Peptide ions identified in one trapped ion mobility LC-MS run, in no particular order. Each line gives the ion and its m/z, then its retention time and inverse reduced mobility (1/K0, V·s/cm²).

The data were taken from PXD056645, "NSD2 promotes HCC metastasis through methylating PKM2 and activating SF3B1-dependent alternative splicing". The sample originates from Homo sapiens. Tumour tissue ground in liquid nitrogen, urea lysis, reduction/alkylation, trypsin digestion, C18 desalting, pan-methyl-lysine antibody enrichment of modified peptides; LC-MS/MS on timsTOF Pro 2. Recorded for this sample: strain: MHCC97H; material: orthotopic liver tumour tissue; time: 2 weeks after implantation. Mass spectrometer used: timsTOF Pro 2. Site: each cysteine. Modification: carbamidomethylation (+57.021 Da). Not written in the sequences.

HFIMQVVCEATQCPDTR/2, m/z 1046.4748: 39.3 min, 1/K0 1.175
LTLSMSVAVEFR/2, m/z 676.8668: 58.4 min, 1/K0 0.970
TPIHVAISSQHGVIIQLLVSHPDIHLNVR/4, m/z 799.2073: 50.1 min, 1/K0 1.013
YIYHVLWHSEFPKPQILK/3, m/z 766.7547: 42.0 min, 1/K0 1.036
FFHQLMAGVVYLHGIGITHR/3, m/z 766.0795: 48.6 min, 1/K0 1.027
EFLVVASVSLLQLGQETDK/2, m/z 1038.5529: 58.8 min, 1/K0 1.302
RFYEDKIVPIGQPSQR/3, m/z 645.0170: 28.7 min, 1/K0 0.872
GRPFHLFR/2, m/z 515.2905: 21.4 min, 1/K0 0.864
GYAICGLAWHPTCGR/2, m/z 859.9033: 37.6 min, 1/K0 1.138
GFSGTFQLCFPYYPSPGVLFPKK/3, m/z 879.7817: 58.2 min, 1/K0 0.968
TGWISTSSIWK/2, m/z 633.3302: 45.2 min, 1/K0 0.938
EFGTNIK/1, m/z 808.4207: 16.8 min, 1/K0 1.312
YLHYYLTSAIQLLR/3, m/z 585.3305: 52.4 min, 1/K0 0.880
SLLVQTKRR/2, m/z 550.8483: 11.1 min, 1/K0 0.915
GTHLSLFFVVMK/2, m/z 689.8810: 52.5 min, 1/K0 0.991
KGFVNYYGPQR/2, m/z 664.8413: 21.3 min, 1/K0 0.968
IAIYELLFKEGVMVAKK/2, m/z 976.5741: 53.1 min, 1/K0 1.249
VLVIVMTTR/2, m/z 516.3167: 39.8 min, 1/K0 0.867
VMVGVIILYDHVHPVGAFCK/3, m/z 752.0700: 51.4 min, 1/K0 0.983
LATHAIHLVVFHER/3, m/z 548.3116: 27.8 min, 1/K0 0.852
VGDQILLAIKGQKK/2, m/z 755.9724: 32.5 min, 1/K0 1.073
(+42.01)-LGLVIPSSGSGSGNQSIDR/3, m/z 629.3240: 45.3 min, 1/K0 0.849
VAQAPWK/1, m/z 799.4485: 17.6 min, 1/K0 1.313
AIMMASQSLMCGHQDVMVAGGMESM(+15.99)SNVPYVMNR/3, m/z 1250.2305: 44.9 min, 1/K0 1.282
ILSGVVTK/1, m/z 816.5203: 19.6 min, 1/K0 1.318
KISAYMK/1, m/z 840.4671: 10.5 min, 1/K0 1.323
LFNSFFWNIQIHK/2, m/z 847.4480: 54.1 min, 1/K0 1.146
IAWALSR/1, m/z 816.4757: 32.6 min, 1/K0 1.309
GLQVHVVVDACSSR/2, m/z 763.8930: 26.5 min, 1/K0 1.034
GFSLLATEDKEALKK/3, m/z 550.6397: 30.5 min, 1/K0 0.881
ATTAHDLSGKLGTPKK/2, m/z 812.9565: 12.0 min, 1/K0 1.119
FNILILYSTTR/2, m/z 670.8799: 54.4 min, 1/K0 0.972
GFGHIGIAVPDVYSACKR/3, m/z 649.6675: 38.9 min, 1/K0 0.949
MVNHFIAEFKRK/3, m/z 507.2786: 23.7 min, 1/K0 0.817
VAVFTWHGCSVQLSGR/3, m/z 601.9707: 40.4 min, 1/K0 0.823
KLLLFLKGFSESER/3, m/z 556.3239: 43.9 min, 1/K0 0.851
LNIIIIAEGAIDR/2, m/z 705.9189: 57.5 min, 1/K0 0.992
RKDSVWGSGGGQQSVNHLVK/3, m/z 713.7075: 17.7 min, 1/K0 0.992
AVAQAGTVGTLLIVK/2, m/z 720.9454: 44.6 min, 1/K0 1.093
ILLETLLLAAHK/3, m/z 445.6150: 53.3 min, 1/K0 0.775
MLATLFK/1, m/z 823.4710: 38.5 min, 1/K0 1.317
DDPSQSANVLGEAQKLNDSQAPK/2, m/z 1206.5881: 32.1 min, 1/K0 1.266
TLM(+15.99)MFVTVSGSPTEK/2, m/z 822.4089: 44.1 min, 1/K0 1.062
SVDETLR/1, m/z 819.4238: 12.2 min, 1/K0 1.313
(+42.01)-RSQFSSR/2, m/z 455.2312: 9.9 min, 1/K0 0.808
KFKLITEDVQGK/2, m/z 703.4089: 23.0 min, 1/K0 1.007
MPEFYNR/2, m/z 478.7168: 24.4 min, 1/K0 0.817
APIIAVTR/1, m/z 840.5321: 24.7 min, 1/K0 1.315
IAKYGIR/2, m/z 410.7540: 15.3 min, 1/K0 0.785
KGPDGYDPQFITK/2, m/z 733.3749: 25.1 min, 1/K0 1.008
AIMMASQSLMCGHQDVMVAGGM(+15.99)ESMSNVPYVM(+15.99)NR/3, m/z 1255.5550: 43.0 min, 1/K0 1.264
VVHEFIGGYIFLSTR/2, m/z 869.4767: 50.0 min, 1/K0 1.125
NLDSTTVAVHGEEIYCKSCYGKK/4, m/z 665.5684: 25.5 min, 1/K0 0.870
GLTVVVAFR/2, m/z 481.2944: 42.8 min, 1/K0 0.855
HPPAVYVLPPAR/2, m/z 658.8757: 29.3 min, 1/K0 0.932
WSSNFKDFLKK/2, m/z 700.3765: 34.3 min, 1/K0 1.005
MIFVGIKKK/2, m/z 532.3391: 23.1 min, 1/K0 0.892
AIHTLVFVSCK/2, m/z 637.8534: 31.1 min, 1/K0 0.964
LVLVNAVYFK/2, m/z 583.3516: 48.5 min, 1/K0 0.939
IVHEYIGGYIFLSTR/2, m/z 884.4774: 46.9 min, 1/K0 1.142
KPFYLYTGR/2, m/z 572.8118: 26.7 min, 1/K0 0.926
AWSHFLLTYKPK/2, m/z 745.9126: 35.3 min, 1/K0 1.064